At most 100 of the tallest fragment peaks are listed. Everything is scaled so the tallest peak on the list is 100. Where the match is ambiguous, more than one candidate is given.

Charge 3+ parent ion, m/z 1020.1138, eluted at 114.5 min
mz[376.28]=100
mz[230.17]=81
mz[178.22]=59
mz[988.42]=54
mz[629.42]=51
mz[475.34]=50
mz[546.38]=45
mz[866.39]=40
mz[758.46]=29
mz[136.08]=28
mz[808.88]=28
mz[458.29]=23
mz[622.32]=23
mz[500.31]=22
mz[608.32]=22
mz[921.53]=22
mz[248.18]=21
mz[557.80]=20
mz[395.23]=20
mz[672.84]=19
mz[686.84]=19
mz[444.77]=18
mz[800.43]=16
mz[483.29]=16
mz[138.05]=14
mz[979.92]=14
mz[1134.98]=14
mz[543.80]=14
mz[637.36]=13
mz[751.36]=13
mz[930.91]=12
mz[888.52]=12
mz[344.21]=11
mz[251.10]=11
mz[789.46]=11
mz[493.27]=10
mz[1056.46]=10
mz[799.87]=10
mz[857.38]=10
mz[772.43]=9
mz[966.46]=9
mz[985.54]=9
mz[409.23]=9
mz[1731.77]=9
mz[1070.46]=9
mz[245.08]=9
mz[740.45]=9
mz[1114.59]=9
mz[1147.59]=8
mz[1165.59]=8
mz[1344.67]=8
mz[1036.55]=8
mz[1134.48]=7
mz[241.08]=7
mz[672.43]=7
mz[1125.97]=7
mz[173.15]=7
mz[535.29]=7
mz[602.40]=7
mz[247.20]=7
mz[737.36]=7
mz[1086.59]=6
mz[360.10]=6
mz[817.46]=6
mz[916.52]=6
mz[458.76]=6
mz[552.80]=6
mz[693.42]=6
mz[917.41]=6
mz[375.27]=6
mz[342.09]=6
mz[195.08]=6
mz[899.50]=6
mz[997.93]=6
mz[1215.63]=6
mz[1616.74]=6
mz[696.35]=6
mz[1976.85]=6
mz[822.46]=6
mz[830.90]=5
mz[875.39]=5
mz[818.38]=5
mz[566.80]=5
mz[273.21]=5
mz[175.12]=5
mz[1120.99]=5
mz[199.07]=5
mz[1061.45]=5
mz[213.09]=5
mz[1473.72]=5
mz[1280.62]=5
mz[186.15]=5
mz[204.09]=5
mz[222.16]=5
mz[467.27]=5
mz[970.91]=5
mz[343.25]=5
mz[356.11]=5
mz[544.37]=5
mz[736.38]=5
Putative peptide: [TMT6plex]-NRPGYVS[Phospho]EEEEDDEDYEM[Oxidation]AVK[TMT6plex] - 0.99
Monoisotopic mass: 3057.3204 Da | Error: -0.3 ppm | Explained intensity: 61% | Bond coverage: 10 of 20 | Source protein: E3 SUMO-protein ligase RanBP2 (Ranbp2, Q9ERU9) | Taxon: Mus musculus
Fragment matches:
ion	m/z
y1+	376.28
y2+	475.34
y3+	546.38
y4+	693.42
y5+	822.46
y14++	988.42
b1+	344.21
b2+	500.31
b5+	817.46
b5++	409.23
b6+	916.52
b6++	458.76
y4-CH4SO+	629.42
y5-CH4SO+	758.46
y6-CH4SO+	921.53
y7-CH4SO+	1036.55
y8-CH4SO+	1165.59
y9-CH4SO+	1280.62
b2-NH3+	483.29
b4-NH3+	637.36
b5-NH3+	800.43
b6-NH3+	899.50
b8-H3PO4+	1114.59
b8-H3PO4++	557.80
b9-H3PO4++	622.32
b10-H3PO4++	686.84
b11-H3PO4++	751.36
b12-H3PO4+	1616.74
b12-H3PO4++	808.88
b13-H3PO4+	1731.77
b13-H3PO4++	866.39
b14-H3PO4++	930.91
b17-H3PO4++	1134.48
a5+	789.46
a6+	888.52
int. ED	245.08
int. EDD-H2O	342.09
int. EDD	360.10
imm(Y)	136.08
cleaved tag	230.17
b17-H3PO4++ 13C	1134.98

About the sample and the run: The specimen is from Mus musculus. The sample: strain: mouse embryonic fibroblasts; material: cells; medium: 25 mM glucose medium; extract: Fe-NTA phosphopeptide enrichment; mixed genotypes: IRE1 knockout and IRE1 knockout with IRE1-HA re-expression. Proteins were proteolysed with trypsin. Tandem mass spectra were obtained on Orbitrap Fusion Lumos by means of HCD fragmentation.